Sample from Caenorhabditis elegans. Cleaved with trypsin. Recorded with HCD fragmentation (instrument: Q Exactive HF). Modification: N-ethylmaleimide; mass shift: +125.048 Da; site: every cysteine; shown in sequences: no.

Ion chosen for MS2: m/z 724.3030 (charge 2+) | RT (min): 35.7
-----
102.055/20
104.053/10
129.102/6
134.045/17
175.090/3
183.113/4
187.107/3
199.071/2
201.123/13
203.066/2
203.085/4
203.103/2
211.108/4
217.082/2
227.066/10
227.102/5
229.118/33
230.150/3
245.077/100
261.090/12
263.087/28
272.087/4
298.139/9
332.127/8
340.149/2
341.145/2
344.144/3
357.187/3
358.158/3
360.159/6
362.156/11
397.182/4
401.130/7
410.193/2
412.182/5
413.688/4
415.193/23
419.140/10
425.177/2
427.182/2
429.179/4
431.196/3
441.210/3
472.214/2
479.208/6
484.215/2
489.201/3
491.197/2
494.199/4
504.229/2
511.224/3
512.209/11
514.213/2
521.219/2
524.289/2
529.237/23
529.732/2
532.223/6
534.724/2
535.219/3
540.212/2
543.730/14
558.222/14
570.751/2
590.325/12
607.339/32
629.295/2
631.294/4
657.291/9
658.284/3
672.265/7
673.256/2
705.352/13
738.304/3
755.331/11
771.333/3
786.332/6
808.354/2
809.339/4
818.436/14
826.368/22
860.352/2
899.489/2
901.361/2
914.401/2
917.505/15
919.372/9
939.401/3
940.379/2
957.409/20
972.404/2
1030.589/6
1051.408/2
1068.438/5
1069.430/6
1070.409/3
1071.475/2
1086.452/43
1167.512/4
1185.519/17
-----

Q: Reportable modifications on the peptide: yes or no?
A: Yes, it has a diglycine remnant of ubiquitin on K3.

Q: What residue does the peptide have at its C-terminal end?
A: Aspartate (D)

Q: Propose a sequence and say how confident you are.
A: {"DGK(gg)NPEAMEVED": "secure, 99%"}

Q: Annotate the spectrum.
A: E immonium 102.055, M immonium 104.053, y1 134.045, internal-AM-CO 175.090, internal-EV-CO 201.123, internal-AM 203.085, internal-EV-H2O 211.108, internal-PE 227.102, internal-EV 229.118, y2-H2O 245.077, internal-ME 261.090, y2 263.087, internal-PEA 298.139, internal-EAM 332.127, internal-EVE-H2O 340.149, internal-NPE 341.145, y3-H2O 344.144, internal-K(gg)N 357.187, internal-EVE 358.158, internal-MEV 360.159, y3 362.156, b3-H2O 397.182, internal-NPEA 412.182, b7++ 413.688, b3 415.193, internal-PEAM 429.179, internal-AMEV 431.196, b8++ 479.208, internal-MEVE 489.201, y4 491.197, b4-H2O 511.224, b4-NH3 512.209, b4 529.237, b9-H2O++ 534.724, b9-NH3++ 535.219, b9++ 543.730, internal-PEAME 558.222, internal-PEAMEV 657.291, y11-NH3++ 658.284, b6-NH3 738.304, b6 755.331, b7-H2O 808.354, b7-NH3 809.339, b7 826.368, y8-H2O 901.361, y8 919.372, b8-H2O 939.401, b8-NH3 940.379, b8 957.409, b9-H2O 1068.438, b9-NH3 1069.430, b9 1086.452, b10-H2O 1167.512, b10 1185.519

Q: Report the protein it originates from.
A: 26S protease regulatory subunit 6A (rpt-5, O76371), residues 9 to 20.

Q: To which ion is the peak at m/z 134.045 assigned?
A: It is y1 at m/z 134.045: the last residue (D), charge 1+.